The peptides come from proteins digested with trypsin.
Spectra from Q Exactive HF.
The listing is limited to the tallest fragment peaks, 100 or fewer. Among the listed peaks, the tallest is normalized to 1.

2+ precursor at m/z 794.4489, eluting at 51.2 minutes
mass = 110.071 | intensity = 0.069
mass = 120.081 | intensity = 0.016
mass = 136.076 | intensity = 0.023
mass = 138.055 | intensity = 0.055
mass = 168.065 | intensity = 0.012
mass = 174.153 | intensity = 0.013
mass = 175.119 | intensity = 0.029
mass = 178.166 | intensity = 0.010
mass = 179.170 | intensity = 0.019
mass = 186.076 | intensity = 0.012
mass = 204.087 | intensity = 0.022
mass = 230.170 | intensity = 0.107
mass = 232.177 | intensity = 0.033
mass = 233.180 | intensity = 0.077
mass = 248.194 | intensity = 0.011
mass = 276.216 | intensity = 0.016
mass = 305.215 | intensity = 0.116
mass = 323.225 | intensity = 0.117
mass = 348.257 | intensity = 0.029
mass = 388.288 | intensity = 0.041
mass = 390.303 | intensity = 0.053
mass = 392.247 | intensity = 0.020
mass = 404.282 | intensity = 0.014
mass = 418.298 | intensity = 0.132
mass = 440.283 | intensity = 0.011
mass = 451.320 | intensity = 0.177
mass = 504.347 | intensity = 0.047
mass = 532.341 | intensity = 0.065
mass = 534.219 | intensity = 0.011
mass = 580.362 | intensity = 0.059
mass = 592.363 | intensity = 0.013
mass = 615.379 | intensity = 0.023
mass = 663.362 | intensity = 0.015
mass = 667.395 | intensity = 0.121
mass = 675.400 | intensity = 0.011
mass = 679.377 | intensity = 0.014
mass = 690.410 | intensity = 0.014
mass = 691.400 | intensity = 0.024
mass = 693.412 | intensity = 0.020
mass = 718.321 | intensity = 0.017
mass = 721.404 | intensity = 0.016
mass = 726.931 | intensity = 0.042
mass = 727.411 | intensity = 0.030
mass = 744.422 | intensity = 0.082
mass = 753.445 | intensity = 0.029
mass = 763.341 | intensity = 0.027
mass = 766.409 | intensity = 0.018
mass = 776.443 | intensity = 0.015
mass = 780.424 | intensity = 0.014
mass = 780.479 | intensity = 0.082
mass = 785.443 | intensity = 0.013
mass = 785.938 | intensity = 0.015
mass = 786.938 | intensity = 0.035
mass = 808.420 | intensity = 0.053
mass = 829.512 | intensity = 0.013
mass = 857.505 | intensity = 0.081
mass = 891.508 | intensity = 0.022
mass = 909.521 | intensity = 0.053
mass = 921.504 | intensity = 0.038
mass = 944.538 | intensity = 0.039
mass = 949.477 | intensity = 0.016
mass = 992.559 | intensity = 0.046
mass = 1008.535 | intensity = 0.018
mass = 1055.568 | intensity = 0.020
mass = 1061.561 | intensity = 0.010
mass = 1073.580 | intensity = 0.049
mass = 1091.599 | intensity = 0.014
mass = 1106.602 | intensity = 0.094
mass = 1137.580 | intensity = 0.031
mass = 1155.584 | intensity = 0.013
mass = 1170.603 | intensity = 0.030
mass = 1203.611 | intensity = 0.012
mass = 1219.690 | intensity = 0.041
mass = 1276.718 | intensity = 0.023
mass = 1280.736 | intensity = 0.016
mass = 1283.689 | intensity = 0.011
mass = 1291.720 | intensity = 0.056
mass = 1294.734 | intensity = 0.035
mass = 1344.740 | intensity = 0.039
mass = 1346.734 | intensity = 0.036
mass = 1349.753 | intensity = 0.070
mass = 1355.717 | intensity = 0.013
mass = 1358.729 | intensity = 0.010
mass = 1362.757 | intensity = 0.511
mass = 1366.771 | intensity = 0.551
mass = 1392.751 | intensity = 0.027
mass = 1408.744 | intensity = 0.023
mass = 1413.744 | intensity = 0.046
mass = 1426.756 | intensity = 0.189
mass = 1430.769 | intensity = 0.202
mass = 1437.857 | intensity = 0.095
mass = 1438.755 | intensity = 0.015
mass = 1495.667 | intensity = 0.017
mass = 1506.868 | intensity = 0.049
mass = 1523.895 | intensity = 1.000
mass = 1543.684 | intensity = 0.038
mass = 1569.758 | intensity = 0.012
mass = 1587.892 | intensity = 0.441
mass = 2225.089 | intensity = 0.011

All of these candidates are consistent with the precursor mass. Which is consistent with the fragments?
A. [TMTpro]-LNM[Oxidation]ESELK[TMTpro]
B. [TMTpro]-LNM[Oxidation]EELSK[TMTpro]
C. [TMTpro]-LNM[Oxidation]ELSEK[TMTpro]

The answer is C. Matched b and y ions by option: 9 for A, 9 for B and 13 for C.

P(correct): 99%
Peak assignments: prec (1587.892) | y1 (451.320) | b1 (418.298) | y3 (667.395) | tag ion (305.215) | y7-64 (1106.602) | y4 (780.479) | b4-64 (744.422) | b5-64 (857.505) | b2 (532.341) | y2 (580.362) | a1 (390.303) | y5 (909.521) | b4 (808.420) | b7-64 (1073.580) | a2 (504.347) | y6-64 (992.559) | b6-64 (944.538) | b5 (921.504) | b7 (1137.580) | y7 (1170.603) | b3-64 (615.379) | y5-18 (891.508) | b6 (1008.535) | prec-17^2 (785.938) | a4 (780.424) | b3 (679.377) | prec-18^2 (785.443)